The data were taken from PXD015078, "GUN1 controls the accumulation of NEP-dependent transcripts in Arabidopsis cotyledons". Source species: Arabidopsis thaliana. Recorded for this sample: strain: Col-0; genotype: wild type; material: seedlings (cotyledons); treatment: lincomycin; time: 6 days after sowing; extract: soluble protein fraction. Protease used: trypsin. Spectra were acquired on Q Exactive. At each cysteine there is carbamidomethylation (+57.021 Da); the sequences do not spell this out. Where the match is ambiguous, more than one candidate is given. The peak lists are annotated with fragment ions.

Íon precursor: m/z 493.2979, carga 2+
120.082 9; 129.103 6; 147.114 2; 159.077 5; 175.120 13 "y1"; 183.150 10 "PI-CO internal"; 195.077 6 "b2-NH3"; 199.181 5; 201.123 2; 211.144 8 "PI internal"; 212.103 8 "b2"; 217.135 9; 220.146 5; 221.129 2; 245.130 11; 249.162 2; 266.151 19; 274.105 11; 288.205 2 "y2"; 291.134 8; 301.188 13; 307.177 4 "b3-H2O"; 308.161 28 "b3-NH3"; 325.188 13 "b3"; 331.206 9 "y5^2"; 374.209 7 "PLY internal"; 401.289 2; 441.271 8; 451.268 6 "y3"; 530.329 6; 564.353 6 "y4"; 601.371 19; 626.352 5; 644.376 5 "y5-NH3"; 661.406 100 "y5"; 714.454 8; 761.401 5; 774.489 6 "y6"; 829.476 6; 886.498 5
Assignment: NPIPLYLR (99%)
Modifications: none
Formula: C47H76N12O11
Calculated mass: 984.5757 Da
Mass error: +5.7 ppm
Share of listed intensity explained: 57%
Backbone bonds with an ion: 6 of 7
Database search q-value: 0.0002
Stretches of unproven order: N1-P2